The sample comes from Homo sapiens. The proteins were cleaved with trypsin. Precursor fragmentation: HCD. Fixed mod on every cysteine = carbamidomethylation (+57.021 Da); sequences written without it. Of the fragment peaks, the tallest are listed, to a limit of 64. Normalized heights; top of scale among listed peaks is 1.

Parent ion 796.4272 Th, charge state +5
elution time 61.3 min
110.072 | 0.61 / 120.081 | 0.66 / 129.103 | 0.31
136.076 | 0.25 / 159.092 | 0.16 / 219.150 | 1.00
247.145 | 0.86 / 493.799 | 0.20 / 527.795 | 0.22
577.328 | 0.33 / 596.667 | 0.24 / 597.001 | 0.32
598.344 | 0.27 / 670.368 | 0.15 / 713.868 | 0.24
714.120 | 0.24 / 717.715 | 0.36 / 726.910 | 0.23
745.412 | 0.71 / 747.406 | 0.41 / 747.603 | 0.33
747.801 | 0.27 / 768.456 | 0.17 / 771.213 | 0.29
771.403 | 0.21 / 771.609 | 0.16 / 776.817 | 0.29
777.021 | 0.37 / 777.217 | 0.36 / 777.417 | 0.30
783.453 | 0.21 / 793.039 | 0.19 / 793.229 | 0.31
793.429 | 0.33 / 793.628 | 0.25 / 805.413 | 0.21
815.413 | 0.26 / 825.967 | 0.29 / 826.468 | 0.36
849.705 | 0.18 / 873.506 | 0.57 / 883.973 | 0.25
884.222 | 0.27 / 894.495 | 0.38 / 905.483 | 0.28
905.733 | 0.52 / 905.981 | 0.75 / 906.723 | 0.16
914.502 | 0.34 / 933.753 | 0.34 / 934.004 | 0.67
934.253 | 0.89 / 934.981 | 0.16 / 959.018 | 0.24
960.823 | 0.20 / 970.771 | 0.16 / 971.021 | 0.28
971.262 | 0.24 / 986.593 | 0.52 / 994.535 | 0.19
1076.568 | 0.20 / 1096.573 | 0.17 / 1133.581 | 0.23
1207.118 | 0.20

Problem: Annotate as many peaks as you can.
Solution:
598.344	y5
745.412	y6
873.506	y7
986.593	y8
493.799	y8++
768.456	y12++
825.967	y13++
894.495	y14++
596.667	y14+++
959.018	y15++
994.535	y16++
717.715	y17+++
1133.581	y18++
1207.118	y19++
247.145	b2
527.795	b9++
577.328	b10++
670.368	b11++
726.910	b12++
783.453	b13++
914.502	b15++
129.103	y1-H2O
905.981	b15-NH3++
219.150	a2
110.072	imm. H
120.081	imm. F
136.076	imm. Y
159.092	imm. W
597.001	y14+++ iso1
826.468	y13++ iso1

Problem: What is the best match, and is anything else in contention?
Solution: VFLSHADRKVWLLFDYAEHDLWHIIKFHRASK
How sure: almost certain, 99%

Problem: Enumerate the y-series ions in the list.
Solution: y5, y6, y7, y8, y12, y13, y14, y15, y16, y17, y18 and y19.